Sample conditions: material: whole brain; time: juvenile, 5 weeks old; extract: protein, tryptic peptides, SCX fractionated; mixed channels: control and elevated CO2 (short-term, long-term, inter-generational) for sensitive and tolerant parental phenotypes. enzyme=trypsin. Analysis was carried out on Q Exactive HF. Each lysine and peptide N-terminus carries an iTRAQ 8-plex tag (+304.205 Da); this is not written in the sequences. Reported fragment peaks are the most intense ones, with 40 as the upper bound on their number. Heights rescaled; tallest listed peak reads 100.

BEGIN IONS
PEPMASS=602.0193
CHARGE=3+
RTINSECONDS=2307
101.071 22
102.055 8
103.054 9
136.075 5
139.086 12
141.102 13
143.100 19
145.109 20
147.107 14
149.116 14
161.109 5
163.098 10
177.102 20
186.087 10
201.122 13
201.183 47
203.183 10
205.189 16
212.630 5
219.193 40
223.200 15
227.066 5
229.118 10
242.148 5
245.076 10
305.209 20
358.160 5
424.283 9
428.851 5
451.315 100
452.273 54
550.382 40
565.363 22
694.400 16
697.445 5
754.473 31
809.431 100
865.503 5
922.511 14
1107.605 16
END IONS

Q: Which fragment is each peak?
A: {"y1": 451.315, "y2": 550.382, "y3": 697.445, "y4": 754.473, "b1": 452.273, "b2": 565.363, "b3": 694.400, "b4": 809.431, "b5": 922.511, "b7": 1107.605, "y5-NH3": 865.503, "a1": 424.283, "QG internal": 186.087, "DL-CO internal": 201.122, "ED-H2O internal": 227.066, "DL internal": 229.118, "LQ internal": 242.148, "ED internal": 245.076, "LED internal": 358.160, "immonium Q": 101.071, "immonium E": 102.055, "intact tag": 305.209}

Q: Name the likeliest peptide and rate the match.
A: FLEDLQGFVK
Estimated confidence: very high